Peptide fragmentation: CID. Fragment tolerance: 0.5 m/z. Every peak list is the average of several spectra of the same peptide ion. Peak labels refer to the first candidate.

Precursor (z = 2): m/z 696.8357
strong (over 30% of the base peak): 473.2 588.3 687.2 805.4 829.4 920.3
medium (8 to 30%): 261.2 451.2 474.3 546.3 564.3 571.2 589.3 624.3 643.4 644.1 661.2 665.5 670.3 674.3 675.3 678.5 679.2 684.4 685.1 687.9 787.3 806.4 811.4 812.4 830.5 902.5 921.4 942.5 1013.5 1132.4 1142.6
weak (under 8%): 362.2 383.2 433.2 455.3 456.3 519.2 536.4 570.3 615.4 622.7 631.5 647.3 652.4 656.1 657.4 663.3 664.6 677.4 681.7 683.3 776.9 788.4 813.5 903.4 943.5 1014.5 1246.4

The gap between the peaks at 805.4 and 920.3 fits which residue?
Gap of 114.9 observed, consistent with residue mass 115.0 for aspartate (D).

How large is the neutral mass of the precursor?
Taking the proton mass 1.00728 off the m/z and then multiplying by 2 gives 1391.657 Da.

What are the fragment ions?
y2 = 261.2, y4 = 473.2, y5 = 588.3, y7 = 829.4, y8 = 942.5, y9 = 1013.5, y10 = 1142.6, y11++ = 615.4, b4 = 451.2, b5 = 564.3, b7 = 805.4, b8 = 920.3, b10 = 1132.4, y4-H2O = 455.3, y5-H2O = 570.3, y5-NH3 = 571.2, y6-H2O = 683.3, y6-NH3 = 684.4, y7-H2O = 811.4, y7-NH3 = 812.4, b3-H2O = 362.2, b4-H2O = 433.2, b5-H2O = 546.3, b6-H2O = 674.3, b7-H2O = 787.3, b8-H2O = 902.5, a5 = 536.4, p-H2O++ = 687.9, y4 isotope = 474.3, y5 isotope = 589.3, b7 isotope = 806.4, y7-NH3 isotope = 813.5, y7 isotope = 830.5, b8 isotope = 921.4, y8 isotope = 943.5, y9 isotope = 1014.5

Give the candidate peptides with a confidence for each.
- YSEALQIDPDNK (prob. 0.99)

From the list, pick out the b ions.
b4, b5, b7, b8 and b10.

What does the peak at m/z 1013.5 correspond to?
What appears at m/z 1013.5 is y9, namely the last 9 residues (ALQIDPDNK), charge 1+.

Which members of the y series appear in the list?
y2, y4, y5, y7, y8, y9, y10 and y11.